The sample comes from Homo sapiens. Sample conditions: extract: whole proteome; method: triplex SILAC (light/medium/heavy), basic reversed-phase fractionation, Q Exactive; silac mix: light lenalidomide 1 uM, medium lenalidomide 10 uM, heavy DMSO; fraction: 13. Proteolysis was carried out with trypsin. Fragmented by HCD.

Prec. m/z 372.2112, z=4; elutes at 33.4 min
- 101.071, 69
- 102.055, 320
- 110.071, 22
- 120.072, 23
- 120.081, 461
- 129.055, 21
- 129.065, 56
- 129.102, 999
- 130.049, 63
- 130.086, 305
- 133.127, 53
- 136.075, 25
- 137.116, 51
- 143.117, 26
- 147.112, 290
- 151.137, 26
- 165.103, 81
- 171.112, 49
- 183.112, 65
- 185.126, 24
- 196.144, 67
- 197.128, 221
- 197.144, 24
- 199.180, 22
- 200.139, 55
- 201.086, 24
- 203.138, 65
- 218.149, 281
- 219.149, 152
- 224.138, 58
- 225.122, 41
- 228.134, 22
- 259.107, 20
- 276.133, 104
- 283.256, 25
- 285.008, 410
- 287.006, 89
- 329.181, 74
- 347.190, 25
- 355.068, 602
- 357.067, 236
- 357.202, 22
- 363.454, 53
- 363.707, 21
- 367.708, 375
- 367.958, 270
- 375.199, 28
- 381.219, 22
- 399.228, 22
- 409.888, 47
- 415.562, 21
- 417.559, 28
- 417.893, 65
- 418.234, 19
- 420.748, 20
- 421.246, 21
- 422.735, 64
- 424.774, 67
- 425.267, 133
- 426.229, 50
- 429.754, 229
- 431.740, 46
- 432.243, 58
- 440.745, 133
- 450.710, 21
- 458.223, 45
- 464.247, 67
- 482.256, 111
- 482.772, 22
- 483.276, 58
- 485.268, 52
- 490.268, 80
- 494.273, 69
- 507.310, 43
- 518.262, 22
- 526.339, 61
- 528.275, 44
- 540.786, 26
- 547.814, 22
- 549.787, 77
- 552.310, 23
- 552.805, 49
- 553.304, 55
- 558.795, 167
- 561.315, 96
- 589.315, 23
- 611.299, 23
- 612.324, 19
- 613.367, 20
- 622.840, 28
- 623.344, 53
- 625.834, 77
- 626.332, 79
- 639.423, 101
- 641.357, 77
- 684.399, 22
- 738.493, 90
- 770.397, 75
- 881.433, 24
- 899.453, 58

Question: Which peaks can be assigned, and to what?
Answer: y1 147.112, y2 218.149, y3 347.190, y5 589.315, y7^2+ 429.754, y8^2+ 494.273, y9^2+ 558.795, y10^2+ 622.840, y10^3+ 415.562, y1-H2O 129.102, y1-NH3 130.086, y2-H2O 200.139, y3-H2O 329.181, y4-H2O 458.223, y7-H2O^2+ 420.748, y8-H2O^2+ 485.268, y9-H2O^2+ 549.787, b2-H2O 224.138, b2-NH3 225.122, b4-NH3 482.256, b5-NH3 611.299, b7-NH3^2+ 440.745, b9-H2O^2+ 561.315, b10-H2O^2+ 625.834, b10-NH3^2+ 626.332, a1 101.071, prec-H2O^4+ 367.708, prec-NH3^4+ 367.958, int(EELR) 528.275, immonium E 102.055, y7-H2O^2+ isotope 421.246

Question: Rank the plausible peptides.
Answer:
1) QLKEELRLEEAK	almost certain